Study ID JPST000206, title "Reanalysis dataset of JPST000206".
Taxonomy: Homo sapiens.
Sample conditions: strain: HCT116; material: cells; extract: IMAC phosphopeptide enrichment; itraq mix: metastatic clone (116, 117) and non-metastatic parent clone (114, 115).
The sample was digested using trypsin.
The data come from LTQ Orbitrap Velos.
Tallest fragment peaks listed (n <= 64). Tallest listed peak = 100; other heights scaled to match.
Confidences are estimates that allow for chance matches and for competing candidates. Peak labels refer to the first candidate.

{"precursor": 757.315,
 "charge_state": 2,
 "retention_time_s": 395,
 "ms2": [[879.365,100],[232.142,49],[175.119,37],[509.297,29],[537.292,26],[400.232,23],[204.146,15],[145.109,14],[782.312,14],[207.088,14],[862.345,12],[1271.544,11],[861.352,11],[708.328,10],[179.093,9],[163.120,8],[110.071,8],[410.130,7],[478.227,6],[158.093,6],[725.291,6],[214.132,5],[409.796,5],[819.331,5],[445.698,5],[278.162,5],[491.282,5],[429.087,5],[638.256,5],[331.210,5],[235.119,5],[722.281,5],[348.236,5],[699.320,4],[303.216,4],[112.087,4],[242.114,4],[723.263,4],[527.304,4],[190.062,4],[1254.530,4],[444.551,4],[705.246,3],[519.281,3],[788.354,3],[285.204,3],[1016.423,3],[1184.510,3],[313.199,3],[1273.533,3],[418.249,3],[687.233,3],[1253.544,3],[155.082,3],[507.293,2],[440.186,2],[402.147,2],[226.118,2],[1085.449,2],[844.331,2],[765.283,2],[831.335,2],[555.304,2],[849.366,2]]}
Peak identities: 175.119 y1 +R, 478.227 y4 +SSE, 638.256 y5 +C(cam), 725.291 y6 +S, 782.312 y7 +G, 879.365 y8 +P, 440.186 y8^2, 1016.423 y9 +H, 232.142 b1 +(itraq4)-S, 331.210 b2 +V, 158.093 y1-17, 765.283 y7-17, 861.352 y8-18, 862.345 y8-17, 1085.449 y10-98, 1184.510 y11-98, 313.199 b2-18, 400.232 b3-98, 537.292 b4-98, 204.146 a1, 303.216 a2, 708.328 prec-98^2, 155.082 int. PG, 235.119 int. HP, 242.114 int. PGS, 402.147 int. PGSC(cam), 110.071 immonium H, 112.087 immonium R-17, 145.109 whole tag
Best hit: (itraq4)-SVS(ph)HPGSC(cam)SSER
Conf.: 99%
Alternative assignments: none
Modified residues: an iTRAQ 4-plex tag on the N-terminus, phosphorylation on S3 and carbamidomethylation on C8
Chemical formula: C53[13C]3H93N19[15N]O25PS
Explained intensity: 68%
Bonds covered: 9 of 11
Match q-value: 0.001
Measured neutral mass: 1512.615 Da
Residues whose order the peaks leave open: S9-E11